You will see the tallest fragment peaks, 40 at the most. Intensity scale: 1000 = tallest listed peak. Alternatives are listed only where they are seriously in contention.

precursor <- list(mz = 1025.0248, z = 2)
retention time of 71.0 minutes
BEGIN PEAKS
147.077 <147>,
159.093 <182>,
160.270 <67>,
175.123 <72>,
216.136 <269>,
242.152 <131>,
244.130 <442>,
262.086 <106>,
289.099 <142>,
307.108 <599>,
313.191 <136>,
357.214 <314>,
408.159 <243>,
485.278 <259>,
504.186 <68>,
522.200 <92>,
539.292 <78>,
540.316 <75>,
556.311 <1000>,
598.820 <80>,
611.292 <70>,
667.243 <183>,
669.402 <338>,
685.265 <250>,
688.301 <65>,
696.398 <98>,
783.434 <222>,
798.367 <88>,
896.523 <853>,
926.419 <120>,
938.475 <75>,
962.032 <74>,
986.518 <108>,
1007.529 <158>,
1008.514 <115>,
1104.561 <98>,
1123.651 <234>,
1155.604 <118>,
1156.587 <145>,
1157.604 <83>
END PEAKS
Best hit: (cam)-SVLQAINLQVQIYNTC(cam)Q (75%); or something unlisted (25%)
Precursor neutral mass: 2048.035 Da
Fragment annotation: {"147.077": "y(1)", "216.136": "a(2)", "242.152": "int(LQ)", "244.130": "b(2)", "262.086": "int(TC(cam))", "289.099": "y(2)-H2O", "307.108": "y(2)", "313.191": "int(LQA)", "357.214": "b(3)", "408.159": "y(3)", "485.278": "b(4)", "504.186": "y(4)-H2O", "522.200": "y(4)", "539.292": "b(5)-NH3", "556.311": "b(5)", "669.402": "b(6)", "685.265": "y(5)", "783.434": "b(7)", "896.523": "b(8)", "926.419": "y(7)", "1123.651": "b(10)"}

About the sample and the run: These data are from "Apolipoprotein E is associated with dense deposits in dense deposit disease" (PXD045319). The analysed material came from Homo sapiens. The study compares the glomerular proteome of two forms of C3 glomerulopathy, dense deposit disease and C3 glomerulonephritis, to explain why deposits appear dense only in dense deposit disease. Glomeruli were laser-microdissected from kidney biopsies of patient cases and controls and analysed by label-free LC-MS/MS. Sample details: material: laser-microdissected glomeruli (FFPE kidney biopsy); clinical group: C3 glomerulonephritis. The digest was prepared with trypsin.